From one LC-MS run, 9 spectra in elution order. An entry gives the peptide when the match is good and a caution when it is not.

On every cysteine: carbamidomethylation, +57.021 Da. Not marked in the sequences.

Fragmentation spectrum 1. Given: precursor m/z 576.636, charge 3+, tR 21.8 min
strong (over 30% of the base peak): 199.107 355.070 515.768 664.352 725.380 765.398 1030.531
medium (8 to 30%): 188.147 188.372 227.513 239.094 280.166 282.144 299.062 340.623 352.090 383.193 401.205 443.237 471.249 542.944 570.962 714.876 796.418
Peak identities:
| m/z | ion |
|---|---|
| 725.380 | y8 |
| 796.418 | y9 +A |
| 1030.531 | y11 +PH |
| 515.768 | y11²⁺ |
| 664.352 | y14²⁺ +PTV |
| 714.876 | y15²⁺ +T |
| 765.398 | y16²⁺ +T |
| 199.107 | b2 +TP |
| 401.205 | b4 +TT |
| 282.144 | b3-H2O |
| 383.193 | b4-H2O |
| 570.962 | p-NH3³⁺ |
Rank 1: TPTTPTVPHAGGGGGHKR
Confidence: 0.90

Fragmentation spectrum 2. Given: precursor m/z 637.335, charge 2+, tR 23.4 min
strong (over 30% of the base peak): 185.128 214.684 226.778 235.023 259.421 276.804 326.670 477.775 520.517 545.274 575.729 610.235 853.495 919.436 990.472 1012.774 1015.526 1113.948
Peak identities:
| m/z | ion |
|---|---|
| 919.436 | y8 |
| 990.472 | y9 +A |
| 545.274 | y10²⁺ +V |
| 185.128 | b2 +AL |
Rank 1: ALVAAEEEGKEK
Confidence: 0.90

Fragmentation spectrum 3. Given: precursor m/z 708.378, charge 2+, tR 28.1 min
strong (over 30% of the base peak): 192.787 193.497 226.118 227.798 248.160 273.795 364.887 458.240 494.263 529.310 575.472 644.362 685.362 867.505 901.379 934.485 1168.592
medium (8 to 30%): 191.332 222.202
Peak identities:
| m/z | ion |
|---|---|
| 248.160 | y2 +TK |
| 458.240 | b4 |
| 685.362 | b7 +VAG |
| 1168.592 | b12 |
| 226.118 | int. AGP |
Rank 1: SVRDVAGPLSGETK
Confidence: 0.60

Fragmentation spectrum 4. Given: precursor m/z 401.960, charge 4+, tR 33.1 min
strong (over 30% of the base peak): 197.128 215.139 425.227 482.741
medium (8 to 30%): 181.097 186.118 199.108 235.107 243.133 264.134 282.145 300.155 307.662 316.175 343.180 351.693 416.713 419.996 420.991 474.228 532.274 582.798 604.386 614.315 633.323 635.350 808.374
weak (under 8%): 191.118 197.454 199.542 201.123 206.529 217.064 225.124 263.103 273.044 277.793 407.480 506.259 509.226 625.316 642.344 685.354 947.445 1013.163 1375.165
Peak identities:
| m/z | ion |
|---|---|
| 316.175 | y4²⁺ |
| 351.693 | y5²⁺ +A |
| 425.227 | y6²⁺ +F |
| 482.741 | y7²⁺ +D |
| 532.274 | y8²⁺ +V |
| 582.798 | y9²⁺ +T |
| 633.323 | y10²⁺ +T |
| 243.133 | b2 +EL |
| 614.315 | y4-NH3 |
| 307.662 | y4-NH3²⁺ |
| 685.354 | y5-NH3 |
| 343.180 | y5-NH3²⁺ |
| 416.713 | y6-NH3²⁺ |
| 947.445 | y7-NH3 |
| 474.228 | y7-NH3²⁺ |
| 225.124 | b2-H2O |
| 215.139 | a2 |
| 181.097 | int. PT-H2O |
| 199.108 | int. PT |
| 201.123 | int. TV |
| 235.107 | int. DF-CO |
| 263.103 | int. DF |
| 282.145 | int. PTT-H2O |
| 300.155 | int. PTT |
Rank 1: ELPTTVDFAHYRR
Confidence: 0.99

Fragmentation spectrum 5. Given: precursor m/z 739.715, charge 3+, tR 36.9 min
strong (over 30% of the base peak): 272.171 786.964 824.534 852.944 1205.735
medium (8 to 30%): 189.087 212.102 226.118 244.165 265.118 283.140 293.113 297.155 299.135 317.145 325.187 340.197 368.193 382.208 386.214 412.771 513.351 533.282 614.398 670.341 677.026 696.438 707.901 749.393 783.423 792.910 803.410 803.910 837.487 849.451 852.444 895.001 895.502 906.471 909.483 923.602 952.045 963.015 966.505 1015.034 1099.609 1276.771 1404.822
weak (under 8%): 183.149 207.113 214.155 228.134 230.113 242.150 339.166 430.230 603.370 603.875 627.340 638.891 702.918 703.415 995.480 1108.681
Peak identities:
| m/z | ion |
|---|---|
| 1099.609 | y10 |
| 749.393 | y14²⁺ |
| 792.910 | y15²⁺ +S |
| 849.451 | y16²⁺ +I |
| 906.471 | y17²⁺ +N |
| 963.015 | y18²⁺ +L |
| 293.113 | b2 +YE |
| 265.118 | a2 |
Rank 1: YELNISGGFHPGDKVVEVTR
Confidence: 0.90

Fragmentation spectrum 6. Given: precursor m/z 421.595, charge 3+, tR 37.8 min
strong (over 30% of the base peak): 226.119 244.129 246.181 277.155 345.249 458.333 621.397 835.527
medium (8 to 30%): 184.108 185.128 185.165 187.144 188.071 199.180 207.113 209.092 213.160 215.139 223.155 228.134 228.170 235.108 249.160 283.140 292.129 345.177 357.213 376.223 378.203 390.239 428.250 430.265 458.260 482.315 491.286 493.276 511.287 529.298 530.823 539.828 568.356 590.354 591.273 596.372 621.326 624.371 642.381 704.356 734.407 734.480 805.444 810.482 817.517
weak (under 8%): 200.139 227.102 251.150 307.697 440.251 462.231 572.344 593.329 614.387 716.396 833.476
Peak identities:
| m/z | ion |
|---|---|
| 246.181 | y2 +VK |
| 345.249 | y3 +V |
| 458.333 | y4 +L |
| 621.397 | y5 +Y |
| 734.480 | y6 +L |
| 835.527 | y7 +T |
| 482.315 | y8²⁺ +K |
| 539.828 | y9²⁺ +D |
| 596.372 | y10²⁺ +L |
| 185.128 | b2 +AL |
| 428.250 | b4 +DK |
| 529.298 | b5 +T |
| 642.381 | b6 +L |
| 805.444 | b7 +Y |
| 228.170 | y2-H2O |
| 817.517 | y7-H2O |
| 530.823 | y9-H2O²⁺ |
| 511.287 | b5-H2O |
| 624.371 | b6-H2O |
| 614.387 | a6 |
| 185.165 | int. LV-CO |
| 187.144 | int. TL-CO |
| 213.160 | int. LV |
| 215.139 | int. TL |
| 244.129 | int. DK |
| 249.160 | int. LY-CO |
| 277.155 | int. LY |
| 345.177 | int. DKT |
| 357.213 | int. LDK |
| 376.223 | int. YLV |
| 378.203 | int. TLY |
| 390.239 | int. LYL |
| 458.260 | int. LDKT |
| 491.286 | int. TLYL |
Rank 1: ALDKTLYLVVK
Confidence: 0.99

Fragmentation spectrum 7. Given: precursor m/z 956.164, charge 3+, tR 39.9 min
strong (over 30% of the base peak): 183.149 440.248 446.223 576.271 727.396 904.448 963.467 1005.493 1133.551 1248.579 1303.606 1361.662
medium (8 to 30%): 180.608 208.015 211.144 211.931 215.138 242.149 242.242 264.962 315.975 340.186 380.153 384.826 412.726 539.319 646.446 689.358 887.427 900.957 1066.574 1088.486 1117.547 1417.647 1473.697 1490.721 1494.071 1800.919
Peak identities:
| m/z | ion |
|---|---|
| 576.271 | y5 |
| 689.358 | y6 +L |
| 904.448 | y8 +SQ |
| 1005.493 | y9 +T |
| 1133.551 | y10 +Q |
| 1248.579 | y11 +D |
| 1361.662 | y12 +L |
| 1800.919 | y16 |
| 900.957 | y16²⁺ |
| 446.223 | b4 |
| 727.396 | b7 +PIA |
| 412.726 | b8²⁺ +P |
| 1066.574 | b10 +IE |
| 887.427 | y8-NH3 |
| 183.149 | int. PI-CO |
| 211.144 | int. PI |
| 215.138 | int. TI |
| 242.149 | int. IQ |
| 340.186 | int. EPI |
| 440.248 | int. PTIQ |
Rank 1: STKEPIAPIEPTIQLDQTSQLEQSGR
Confidence: 0.90

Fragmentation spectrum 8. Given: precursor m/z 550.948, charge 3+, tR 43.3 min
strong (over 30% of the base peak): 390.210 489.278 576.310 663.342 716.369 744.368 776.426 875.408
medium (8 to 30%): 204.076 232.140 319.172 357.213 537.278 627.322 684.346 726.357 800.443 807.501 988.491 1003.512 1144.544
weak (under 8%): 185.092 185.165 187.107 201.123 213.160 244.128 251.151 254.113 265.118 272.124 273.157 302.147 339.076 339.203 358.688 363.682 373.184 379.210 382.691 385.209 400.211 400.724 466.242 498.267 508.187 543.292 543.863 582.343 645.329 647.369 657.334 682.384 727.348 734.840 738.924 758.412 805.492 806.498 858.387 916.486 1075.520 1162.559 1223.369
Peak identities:
| m/z | ion |
|---|---|
| 232.140 | y2 +GR |
| 319.172 | y3 +S |
| 390.210 | y4 +A |
| 489.278 | y5 +V |
| 576.310 | y6 +S |
| 663.342 | y7 +S |
| 776.426 | y8 +L |
| 244.128 | b2 +KD |
| 357.213 | b3 +L |
| 543.292 | b4 +W |
| 657.334 | b5 +N |
| 744.368 | b6 +S |
| 875.408 | b7 +M |
| 988.491 | b8 +L |
| 1075.520 | b9 +S |
| 1162.559 | b10 +S |
| 302.147 | y3-NH3 |
| 373.184 | y4-NH3 |
| 645.329 | y7-H2O |
| 758.412 | y8-H2O |
| 339.203 | b3-H2O |
| 726.357 | b6-H2O |
| 363.682 | b6-H2O²⁺ |
| 858.387 | b7-NH3 |
| 1144.544 | b10-H2O |
| 716.369 | a6 |
| 187.107 | int. SV |
| 201.123 | int. LS |
Rank 1: KDLWNSMLSSVASGR
Confidence: 0.99

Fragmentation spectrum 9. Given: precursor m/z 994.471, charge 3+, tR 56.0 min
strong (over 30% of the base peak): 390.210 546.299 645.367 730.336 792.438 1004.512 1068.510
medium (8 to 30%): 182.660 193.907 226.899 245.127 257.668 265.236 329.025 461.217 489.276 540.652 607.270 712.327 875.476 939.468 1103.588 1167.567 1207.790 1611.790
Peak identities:
| m/z | ion |
|---|---|
| 390.210 | y4 |
| 489.276 | y5 +V |
| 546.299 | y6 +G |
| 645.367 | y7 +V |
| 792.438 | y8 +F |
| 939.468 | y9 +M(ox) |
| 1068.510 | y10 +E |
| 1167.567 | y11 +V |
| 730.336 | b8 |
| 245.127 | y2-NH3 |
| 875.476 | y9-CH4SO |
| 1004.512 | y10-CH4SO |
| 1103.588 | y11-CH4SO |
| 712.327 | b8-H2O |
Rank 1: ATAGESNVPFFSVSGSEFVEM(ox)FVGVGASR
Confidence: 0.90

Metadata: The sample is from Thermochaetoides thermophila. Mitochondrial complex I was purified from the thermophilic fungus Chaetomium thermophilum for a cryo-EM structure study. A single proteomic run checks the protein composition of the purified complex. Sample conditions: material: purified mitochondrial complex I. The proteins had been digested by trypsin. Which instrument and fragmentation? Orbitrap Fusion Lumos and HCD.